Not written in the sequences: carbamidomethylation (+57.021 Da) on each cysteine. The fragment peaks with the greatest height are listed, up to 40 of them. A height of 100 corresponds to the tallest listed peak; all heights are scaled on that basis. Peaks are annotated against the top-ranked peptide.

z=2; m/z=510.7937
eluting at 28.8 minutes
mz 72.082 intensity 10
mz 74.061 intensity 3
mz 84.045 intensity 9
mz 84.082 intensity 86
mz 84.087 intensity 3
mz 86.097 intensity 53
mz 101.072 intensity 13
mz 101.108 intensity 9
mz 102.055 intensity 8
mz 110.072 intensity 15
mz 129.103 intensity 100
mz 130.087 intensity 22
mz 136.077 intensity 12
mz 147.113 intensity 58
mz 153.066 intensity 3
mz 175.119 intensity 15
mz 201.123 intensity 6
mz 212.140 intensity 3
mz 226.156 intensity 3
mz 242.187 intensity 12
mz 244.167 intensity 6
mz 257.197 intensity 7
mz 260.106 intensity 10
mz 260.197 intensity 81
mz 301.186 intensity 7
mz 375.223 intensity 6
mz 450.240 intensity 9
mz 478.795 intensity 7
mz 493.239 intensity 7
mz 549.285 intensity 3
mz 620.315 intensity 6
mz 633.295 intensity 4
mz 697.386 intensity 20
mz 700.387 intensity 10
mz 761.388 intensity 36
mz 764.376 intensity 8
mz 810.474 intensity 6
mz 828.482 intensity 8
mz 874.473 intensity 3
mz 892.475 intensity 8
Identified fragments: 147.113 -> y1 +K, 260.197 -> y2 +L, 375.223 -> y3 +D, 764.376 -> y6 +LEM[Oxidation], 892.475 -> y7 +K, 257.197 -> b2 +KK, 761.388 -> b6, 874.473 -> b7 +L, 129.103 -> y1-H2O, 130.087 -> y1-NH3, 242.187 -> y2-H2O, 633.295 -> y5-H2O, 700.387 -> y6-CH4SO, 828.482 -> y7-CH4SO, 697.386 -> b6-CH4SO, 810.474 -> b7-CH4SO, 101.108 -> a1, 478.795 -> prec-CH4SO++, 84.045 -> immonium E-H2O, 84.082 -> immonium K-NH3, 86.097 -> immonium L/I, 102.055 -> immonium E
Peptide: KKLEM[Oxidation]DLK
Confidence: low
Also possible: KKM[Oxidation]EIDLK (very low)
Observed mass: 1019.573 Da

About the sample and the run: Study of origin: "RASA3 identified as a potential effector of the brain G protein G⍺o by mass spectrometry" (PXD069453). The origin of the sample is Mus musculus. Sample details: material: whole brain lysate immunoprecipitate; treatment: anti-Gαo IP, GTPγS; dose: 100 µM nucleotide; extract: gel plug in-gel tryptic digest. The digest was prepared with trypsin. The mass spectrometer was Q Exactive Plus.